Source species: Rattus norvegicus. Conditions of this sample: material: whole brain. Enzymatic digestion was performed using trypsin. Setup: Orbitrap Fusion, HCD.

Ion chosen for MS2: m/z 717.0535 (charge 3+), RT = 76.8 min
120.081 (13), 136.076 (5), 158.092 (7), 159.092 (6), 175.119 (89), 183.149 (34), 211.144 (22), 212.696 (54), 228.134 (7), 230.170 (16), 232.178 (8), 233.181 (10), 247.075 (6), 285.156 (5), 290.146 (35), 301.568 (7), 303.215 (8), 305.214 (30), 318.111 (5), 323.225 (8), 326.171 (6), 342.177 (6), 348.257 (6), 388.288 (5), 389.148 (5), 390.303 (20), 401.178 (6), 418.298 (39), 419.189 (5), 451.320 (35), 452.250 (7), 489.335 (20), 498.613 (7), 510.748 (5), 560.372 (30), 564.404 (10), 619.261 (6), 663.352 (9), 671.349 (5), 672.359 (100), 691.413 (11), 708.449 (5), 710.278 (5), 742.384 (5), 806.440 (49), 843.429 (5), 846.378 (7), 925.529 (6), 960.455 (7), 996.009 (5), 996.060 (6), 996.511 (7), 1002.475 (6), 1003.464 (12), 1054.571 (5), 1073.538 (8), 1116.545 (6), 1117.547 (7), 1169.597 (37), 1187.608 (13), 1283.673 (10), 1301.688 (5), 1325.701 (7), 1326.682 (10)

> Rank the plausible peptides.
- (+304.21)-IAAMDPIIC(+57.02)TALREDR (confidence 99%)

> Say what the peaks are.
y(11)++ = 672.359; y(1) = 175.119; b(5) = 806.440; b(1) = 418.298; y(2) = 290.146; PI-CO internal = 183.149; whole tag = 305.214; b(3) = 560.372; PI internal = 211.144; a(1) = 390.303; b(2) = 489.335; y(8)-NH3 = 1003.464; b(4) = 691.413; y(11)-NH3 = 1326.682; y(11)-H2O++ = 663.352; y(1)-NH3 = 158.092; y(11)-H2O = 1325.701; y(9)-NH3 M+1 = 1117.547; y(3)-H2O = 401.178; y(9)-NH3 = 1116.545; DPI internal = 326.171; MD internal = 247.075; y(8)-H2O = 1002.475; y(7)-NH3 = 843.429; y(8)++ = 510.748; AMD internal = 318.111; y(3) = 419.189; y(6)-NH3 = 742.384; y(5)-NH3 = 671.349; AAMD internal = 389.148

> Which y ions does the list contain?
y1, y2, y3, y8 and y11.

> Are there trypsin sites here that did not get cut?
Missed cleavages: 1; C-terminal to R13.